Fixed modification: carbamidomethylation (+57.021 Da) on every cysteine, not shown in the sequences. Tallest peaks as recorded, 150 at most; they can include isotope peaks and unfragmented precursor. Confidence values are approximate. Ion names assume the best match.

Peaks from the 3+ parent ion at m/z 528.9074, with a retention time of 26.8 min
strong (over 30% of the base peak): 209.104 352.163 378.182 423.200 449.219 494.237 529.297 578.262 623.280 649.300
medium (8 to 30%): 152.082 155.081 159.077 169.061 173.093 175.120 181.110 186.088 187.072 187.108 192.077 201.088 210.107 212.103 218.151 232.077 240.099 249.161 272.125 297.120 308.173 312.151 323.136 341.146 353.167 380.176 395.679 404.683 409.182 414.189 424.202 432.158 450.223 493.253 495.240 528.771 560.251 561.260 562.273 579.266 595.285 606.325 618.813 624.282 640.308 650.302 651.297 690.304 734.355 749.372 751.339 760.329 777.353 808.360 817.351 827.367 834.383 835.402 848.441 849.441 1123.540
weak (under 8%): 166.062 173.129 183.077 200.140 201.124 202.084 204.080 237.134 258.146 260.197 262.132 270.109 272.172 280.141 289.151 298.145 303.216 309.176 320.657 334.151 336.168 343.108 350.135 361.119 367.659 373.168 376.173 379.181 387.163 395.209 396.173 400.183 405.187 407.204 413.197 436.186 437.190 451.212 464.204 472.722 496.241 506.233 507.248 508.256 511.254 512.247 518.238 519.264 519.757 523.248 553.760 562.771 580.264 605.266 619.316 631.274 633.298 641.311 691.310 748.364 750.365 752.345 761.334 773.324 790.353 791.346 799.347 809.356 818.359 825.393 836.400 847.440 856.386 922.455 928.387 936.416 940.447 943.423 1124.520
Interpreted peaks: 218.151 y2 | 378.182 y3 | 449.219 y4 | 578.262 y5 | 649.300 y6 | 777.353 y7 | 834.383 y8 | 352.163 b3 | 423.200 b4 | 212.103 b4^2 | 494.237 b5 | 623.280 b6 | 751.339 b7 | 376.173 b7^2 | 808.360 b8 | 404.683 b8^2 | 936.416 b9 | 200.140 y2-H2O | 201.124 y2-NH3 | 560.251 y5-H2O | 760.329 y7-NH3 | 380.176 y7-H2O^2 | 817.351 y8-NH3 | 409.182 y8-NH3^2 | 472.722 y9-H2O^2 | 334.151 b3-H2O | 605.266 b6-H2O | 367.659 b7-NH3^2 | 790.353 b8-H2O | 395.679 b8-H2O^2 | 396.173 b8-NH3^2 | 187.108 a2 | 595.285 a6 | 173.093 int(AE-CO) | 181.110 int(HA-CO) | 183.077 int(AE-H2O) | 186.088 int(QG) | 201.088 int(AE) | 204.080 int(AC-CO) | 209.104 int(HA) | 232.077 int(AC) | 237.134 int(VH) | 272.125 int(AAE) | 280.141 int(HAA) | 308.173 int(VHA) | 343.108 int(EAC-H2O) | 361.119 int(EAC) | 400.183 int(AAEQ) | 432.158 int(AEAC) | 210.107 int(HA) isotope | 309.176 int(VHA) isotope | 353.167 b3 isotope | 405.187 b8^2 isotope | 424.202 b4 isotope | 450.223 y4 isotope | 495.240 b5 isotope | 496.241 b5 2nd isotope | 561.260 y5-H2O isotope | 579.266 y5 isotope | 580.264 y5 2nd isotope | 624.282 b6 isotope | 650.302 y6 isotope | 752.345 b7 isotope | 761.334 y7-NH3 isotope | 809.356 b8 isotope | 818.359 y8-NH3 isotope
Likeliest peptide: DVHAAEQGQAEACAK
Match probability: 99%
Modifications: only the fixed ones
Molecular formula: C63H101N21O25S
Monoisotopic mass: 1583.6998 Da
Share of listed intensity explained: 62%
From protein: Sorting nexin (A0A8R2AW52)
Position in protein: 352-366
Taxon: Bombyx mori
Observed mass: 1583.700 Da

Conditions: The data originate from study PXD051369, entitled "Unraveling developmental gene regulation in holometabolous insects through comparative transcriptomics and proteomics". Sample organism: Bombyx mori. The sample: material: whole animal; time: pupa, day 3 post-pupation; stage: pupa. Proteins were cut into peptides with trypsin. Fragment spectra were generated by HCD and measured on Orbitrap Exploris 480.